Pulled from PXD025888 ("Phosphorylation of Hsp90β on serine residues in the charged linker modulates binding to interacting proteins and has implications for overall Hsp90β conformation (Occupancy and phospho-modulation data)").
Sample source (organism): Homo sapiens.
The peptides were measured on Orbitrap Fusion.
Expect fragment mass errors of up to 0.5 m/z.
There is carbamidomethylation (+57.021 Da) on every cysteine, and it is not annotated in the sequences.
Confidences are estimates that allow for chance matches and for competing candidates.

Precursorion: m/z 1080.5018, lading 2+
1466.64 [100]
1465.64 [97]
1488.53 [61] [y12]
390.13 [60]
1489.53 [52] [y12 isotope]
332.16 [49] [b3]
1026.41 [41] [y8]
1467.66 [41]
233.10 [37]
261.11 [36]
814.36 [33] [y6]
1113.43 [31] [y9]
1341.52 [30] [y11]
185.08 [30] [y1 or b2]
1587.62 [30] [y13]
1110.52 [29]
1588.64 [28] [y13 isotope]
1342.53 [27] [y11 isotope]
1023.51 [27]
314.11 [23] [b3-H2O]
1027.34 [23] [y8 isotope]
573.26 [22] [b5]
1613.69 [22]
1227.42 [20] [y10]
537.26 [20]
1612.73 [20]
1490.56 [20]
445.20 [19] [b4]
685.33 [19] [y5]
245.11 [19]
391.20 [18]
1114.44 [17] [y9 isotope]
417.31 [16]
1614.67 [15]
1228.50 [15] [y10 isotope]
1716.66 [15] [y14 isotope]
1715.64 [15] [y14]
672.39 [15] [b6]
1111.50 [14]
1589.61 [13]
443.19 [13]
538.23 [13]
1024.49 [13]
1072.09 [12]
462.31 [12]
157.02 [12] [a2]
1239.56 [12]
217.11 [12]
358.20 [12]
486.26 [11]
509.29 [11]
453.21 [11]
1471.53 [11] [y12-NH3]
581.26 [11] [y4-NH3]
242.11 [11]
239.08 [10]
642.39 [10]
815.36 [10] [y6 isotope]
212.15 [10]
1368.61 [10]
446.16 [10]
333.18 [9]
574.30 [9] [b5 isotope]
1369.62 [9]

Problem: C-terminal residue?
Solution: Arginine (R).

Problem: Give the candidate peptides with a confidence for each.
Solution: SPFLQVFNNSPDESSYYR(+10.01), probability 99%

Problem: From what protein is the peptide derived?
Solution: Protein transport protein Sec23B (SEC23B, Q15437), residues 589 to 606.

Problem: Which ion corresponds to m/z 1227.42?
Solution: For m/z 1227.42, the assignment is y10: the last 10 residues (NSPDESSYYR), charge 1+.